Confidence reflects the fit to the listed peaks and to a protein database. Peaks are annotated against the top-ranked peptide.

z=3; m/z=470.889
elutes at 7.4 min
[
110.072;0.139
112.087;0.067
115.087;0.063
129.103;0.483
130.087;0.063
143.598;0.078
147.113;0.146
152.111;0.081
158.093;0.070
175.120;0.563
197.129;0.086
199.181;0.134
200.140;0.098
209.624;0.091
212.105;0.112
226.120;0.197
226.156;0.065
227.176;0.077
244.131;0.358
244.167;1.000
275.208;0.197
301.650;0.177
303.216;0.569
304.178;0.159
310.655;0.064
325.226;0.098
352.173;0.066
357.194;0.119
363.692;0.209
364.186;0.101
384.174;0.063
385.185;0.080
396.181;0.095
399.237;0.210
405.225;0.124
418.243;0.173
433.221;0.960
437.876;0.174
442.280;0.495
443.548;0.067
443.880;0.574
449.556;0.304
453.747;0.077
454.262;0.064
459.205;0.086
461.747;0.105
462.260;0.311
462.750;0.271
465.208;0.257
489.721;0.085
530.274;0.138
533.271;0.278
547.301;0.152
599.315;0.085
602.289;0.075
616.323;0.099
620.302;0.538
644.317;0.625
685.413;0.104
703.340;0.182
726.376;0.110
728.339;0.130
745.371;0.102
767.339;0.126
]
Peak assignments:
175.12	y1 +R
303.22	y2 +K
152.11	y2^2+
418.24	y3 +D
209.62	y3^2+
533.27	y4 +D
620.30	y5 +S
310.66	y5^2+
767.34	y6 +M(+15.99)
384.17	y6^2+
489.72	y8^2+ +PN
304.18	b2 +RF
433.22	b3 +E
530.27	b4 +P
644.32	b5 +N
396.18	b6^2+ +M(+15.99)
158.09	y1-17
143.60	y2-17^2+
602.29	y5-18
301.65	y5-18^2+
703.34	y6-64
352.17	y6-64^2+
405.23	a3
616.32	a5
449.56	p-64^3+
465.21	p-17^3+
212.11	int PN
244.13	int DK
112.09	Imm-R-17
Sequence: RFEPNM(+15.99)SDDKR
Confidence in the match: very strong
Other contenders: -
Mods: oxidation on M6 | Explained intensity: 50% | Bonds covered: 9 of 10 | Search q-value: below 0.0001 | From protein: Glycerol kinase (glpK, Q726H4) | Residues: 467-477 | Neutral mass: 1409.645 Da

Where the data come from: Species listed for the study: Nitratidesulfovibrio vulgaris str. Hildenborough and Methanococcus maripaludis S2. Experimental condition: material: whole cells; medium: CCMA medium, anaerobic, 37 °C; time: stationary phase. The proteins were cleaved with trypsin. Precursors were fragmented using HCD; instrument: Orbitrap Exploris 480.